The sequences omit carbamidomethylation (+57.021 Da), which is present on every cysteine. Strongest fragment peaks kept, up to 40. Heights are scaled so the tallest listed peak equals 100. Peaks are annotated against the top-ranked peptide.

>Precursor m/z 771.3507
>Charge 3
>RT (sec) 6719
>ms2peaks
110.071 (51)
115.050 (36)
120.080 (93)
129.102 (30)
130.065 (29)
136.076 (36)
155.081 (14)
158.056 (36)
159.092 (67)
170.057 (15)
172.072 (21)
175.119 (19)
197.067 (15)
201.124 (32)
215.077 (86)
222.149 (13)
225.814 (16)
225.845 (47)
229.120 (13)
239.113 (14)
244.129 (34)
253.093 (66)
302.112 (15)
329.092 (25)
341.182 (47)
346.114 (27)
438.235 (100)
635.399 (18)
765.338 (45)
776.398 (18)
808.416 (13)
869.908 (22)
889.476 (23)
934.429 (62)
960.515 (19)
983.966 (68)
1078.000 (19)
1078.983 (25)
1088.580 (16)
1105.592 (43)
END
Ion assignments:
y6: 776.398
y7: 889.476
y8: 960.515
y9: 1088.580
y14++: 869.908
y15++: 934.429
y16++: 983.966
y18++: 1078.000
b1: 158.056
b2: 215.077
b3: 346.114
y1-H2O: 129.102
b2-H2O: 197.067
b3-NH3: 329.092
precursor-H2O+++: 765.338
int. VE-CO: 201.124
int. VE: 229.120
int. HT: 239.113
int. DH: 253.093
int. DW: 302.112
H immonium: 110.071
F immonium: 120.080
Y immonium: 136.076
W immonium: 159.092
Match: [Carbamyl]-NGMVEDWDSFQAILDHTYK, probability 0.75; none of these, probability 0.25

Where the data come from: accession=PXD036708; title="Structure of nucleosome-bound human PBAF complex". The sample comes from Homo sapiens. Experimental condition: strain: Expi293F; material: purified recombinant PBAF complex bound to acetylated nucleosome; treatment: DSS cross-linking with ADP-BeF3. Proteolysis was carried out with trypsin. Spectra were recorded on Q Exactive using HCD fragmentation.